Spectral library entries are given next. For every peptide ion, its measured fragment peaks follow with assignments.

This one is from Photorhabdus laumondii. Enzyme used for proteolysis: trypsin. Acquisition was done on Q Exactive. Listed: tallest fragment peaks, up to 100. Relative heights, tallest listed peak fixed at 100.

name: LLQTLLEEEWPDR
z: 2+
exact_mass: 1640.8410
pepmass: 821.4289
masses: [120.0811,129.1026,136.0759,147.1132,157.1337,159.0918,166.0616,173.1282,175.1192,185.0921,185.1285,185.1655,187.1442,197.1290,199.1806,201.1234,202.1186,212.1033,213.0875,215.1393,216.0980,223.1559,227.1756,230.1138,233.1654,234.1243,242.1499,243.1330,251.1504,253.0936,261.1599,290.1456,308.1606,310.2126,314.1718,322.1875,325.1873,326.1675,328.2231,343.1981,355.2342,366.1772,370.1718,371.1952,379.1619,387.1987,411.2602,421.2542,423.2971,428.2890,438.2717,439.2578,441.3079,456.2843,465.2476,523.3622,524.3461,541.3738,551.3563,552.3495,568.2991,569.3715,573.2785,578.3315,588.2806,664.4433,682.4547,690.3344,699.3376,702.3185,706.3823,772.3531,812.9261,813.3422,824.9061,831.3634,847.3955,904.5132,925.4669,942.3919,960.4059,1003.5839,1040.4899,1073.4906,1106.0463,1109.4867,1136.6090,1150.6461,1168.5577,1186.5752,1222.5731,1269.6039,1287.6234,1380.6478,1397.6691,1398.6595,1411.6521,1415.6823,1542.6860,1543.6957]
heights: [6,5,8,3,2,6,4,2,30,6,3,2,3,3,43,3,4,14,5,8,7,3,25,15,3,4,15,5,12,2,2,3,5,11,2,5,16,4,10,13,18,8,7,3,6,53,6,3,10,3,21,10,6,18,5,4,4,6,12,4,4,9,40,2,4,3,3,8,23,20,3,3,3,3,4,36,2,5,3,8,67,4,3,100,2,5,3,6,4,38,3,3,55,2,5,10,3,21,2,3]
label: [null,null,null,null,null,"imm. W",null,null,"y1","int PD-CO",null,null,"int TL-CO","int TL-H2O","a2",null,"int QT-CO","int QT-H2O","int PD","int TL",null,null,"b2","int QT",null,null,"int LQ","int LE",null,null,null,"y2",null,"int TLL-H2O",null,null,"int LQT-H2O",null,"int TLL","int LQT","b3",null,"y3-NH3",null,null,"y3",null,null,null,"a4","b4-H2O","b4-NH3",null,"b4",null,null,null,"a5","b5-H2O",null,null,"b5","y4",null,null,"b6-H2O","b6",null,"y11-H2O++","y5",null,null,null,null,null,"y6",null,null,null,"y7-H2O","y7",null,null,"y8",null,null,null,null,"y9-H2O","y9",null,"y10-H2O","y10",null,"y11-H2O","y11-NH3",null,"y11",null,null]
P(correct): 0.99

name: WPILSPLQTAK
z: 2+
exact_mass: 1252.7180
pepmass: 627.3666
masses: [101.0715,110.0717,120.0813,129.1024,130.0653,130.0865,132.0811,143.1183,147.1130,159.0918,170.0602,175.1193,181.1340,183.1493,187.1443,198.1276,199.1806,200.1400,201.1236,211.1442,212.1031,215.1393,218.1497,227.1760,239.1180,256.1443,257.1264,266.1504,267.1124,284.1393,298.1766,319.1977,324.2293,329.1994,334.2131,339.2023,352.2021,380.1962,393.2486,397.2234,411.2620,422.2457,426.2329,429.2460,430.2294,440.2496,447.2571,449.2399,465.2843,482.3095,493.2821,501.2794,509.2677,510.3111,511.2885,525.3215,527.2841,534.3267,539.3198,544.3096,552.3182,560.3401,580.3096,597.3433,598.3238,609.8517,610.3594,618.8551,622.3605,639.3840,640.3661,657.3936,711.4011,726.4173,744.4248,749.4550,764.3984,807.4751,835.4280,839.4992,850.4932,857.5092,902.4011,921.5361,932.4299,935.5307,952.5803,962.5676,970.5941,980.5791,1015.4781,1049.6239,1067.6465,1068.4283,1105.6155]
heights: [5,2,5,9,20,5,14,1,11,71,100,1,2,51,12,5,5,2,2,41,1,2,6,3,18,22,5,1,10,24,2,12,15,5,8,10,26,8,2,25,7,2,4,4,3,3,8,1,3,3,6,1,1,5,4,3,3,32,2,1,1,3,7,3,2,1,2,18,1,4,5,62,2,5,67,3,1,3,3,5,1,93,3,1,2,1,1,1,46,12,2,3,61,1,2]
label: ["imm. Q",null,null,"y1-H2O",null,"y1-NH3",null,null,"y1","imm. W",null,null,null,"int PI-CO",null,null,"int IL-CO","y2-H2O","y2-NH3","int PI",null,null,"y2","int IL",null,"a2",null,null,null,"b2","int LSP","y3","int PIL","y6++",null,"int PLQ",null,null,null,"b3","int PILS",null,"int SPLQ","y4-H2O","y4-NH3","int PLQT","y4",null,null,"a4",null,null,null,"b4","int PLQTA","y10-H2O++",null,"y10++",null,null,null,"y5",null,"b5",null,null,null,"prec-NH3++",null,"y6-H2O","y6-NH3","y6",null,"y7-H2O","y7",null,null,"b7",null,"y8-H2O",null,"y8",null,null,null,"b8","y9-H2O",null,"y9",null,null,null,"y10",null,null]
P(correct): 0.99

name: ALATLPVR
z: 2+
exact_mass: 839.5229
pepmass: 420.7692
masses: [70.0660,72.0815,86.0972,120.0812,136.0759,145.0974,147.1132,155.0817,157.1339,169.1339,173.0925,175.1194,185.1288,187.1448,197.1290,211.1447,215.1396,242.6659,256.1659,268.1658,286.1759,319.7041,339.2034,354.2137,357.2131,371.2408,376.2451,381.2473,390.2434,467.2984,484.3251,585.3730,638.3989,656.4097]
heights: [1,1,58,1,3,3,1,1,100,2,4,9,50,1,3,1,1,2,6,5,2,4,3,10,3,27,3,2,2,1,12,28,7,65]
label: ["imm. P","imm. V","imm. L/I",null,null,"int AT-CO",null,"int AT-H2O","a2","int PV-CO","int AT","y1","b2","int TL-CO","int PV","int LP","int TL","y4++","b3","int LAT-H2O","int LAT","y6-H2O++","b4-H2O","y3-NH3","b4","y3","y7-H2O++",null,null,"y4-NH3","y4","y5","y6-H2O","y6"]
P(correct): 0.99

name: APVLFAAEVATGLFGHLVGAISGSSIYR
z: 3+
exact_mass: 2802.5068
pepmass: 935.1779
masses: [197.1284,213.1596,233.1649,240.1705,250.1550,261.1595,268.1654,272.1239,282.1811,290.1494,300.1551,310.2122,332.1969,338.1822,353.2546,357.2784,371.1906,381.2494,403.2326,415.2338,419.1907,429.2921,452.2857,457.2821,483.2981,486.2728,500.3240,518.2596,528.3182,532.2784,538.2987,554.3308,571.3662,589.2951,599.3553,625.3369,631.3459,670.3926,680.3733,682.3524,684.3437,708.8841,728.3972,769.3821,771.4013,777.4420,782.4201,791.4243,797.4310,799.4351,827.4664,838.9595,839.4588,848.4796,860.4520,867.4711,882.4685,896.4989,898.5023,912.4647,917.9944,953.5114,983.4921,995.5613,1003.0485,1010.5266,1025.5439,1026.5406,1054.5305,1058.5669,1067.5703,1094.0782,1094.5839,1096.5748,1103.0873,1109.5957,1124.6163,1129.6005,1138.6062,1167.6150,1195.6450,1201.6029,1203.1409,1203.6343,1212.1462,1222.6798,1260.1752,1266.6825,1268.6917,1314.6830,1318.2235,1323.7031,1359.7382,1413.7545,1416.7604,1563.8287,1676.9106,1733.9369,1834.9792,1906.0260]
heights: [32,5,5,9,11,7,100,5,4,5,5,43,11,6,37,6,7,67,6,10,6,7,7,18,5,5,26,5,44,4,5,6,11,4,37,7,6,17,8,16,5,5,9,40,5,4,9,6,6,16,5,4,6,6,6,18,22,10,13,5,28,59,5,5,37,95,5,5,6,8,40,4,6,6,73,75,5,6,87,7,7,6,6,11,83,41,5,7,43,9,15,5,20,8,41,30,6,17,12,11]
label: ["int PV","int VL","int LF-CO","a3","b3-H2O","int LF","b3","int AAE",null,"int FAA","int AEV","int PVL","int LFA","y2","a4",null,"int AAEV","b4","int LFAA",null,"int FAAE",null,null,"int PVLF",null,null,"a5",null,"b5",null,"y4",null,"a6",null,"b6","y5",null,"b7","y13++","y6",null,"y14++",null,"y7",null,null,"y15++","b16++",null,"b8",null,"y16++","y16++ 13C",null,null,"y17++","y8",null,"b9",null,"y18++","y9",null,null,"y20++","y10",null,null,null,"y21-H2O++","y21++","y22-H2O++","y22-NH3++",null,"y22++","y11","b24-H2O++","y23-H2O++","y23++",null,null,null,"y24-H2O++","y24-NH3++","y24++","y12","y25-NH3++",null,"y25++",null,"y26++",null,"y13",null,"y14","y15","y16","y17","y18","y19"]
P(correct): 0.99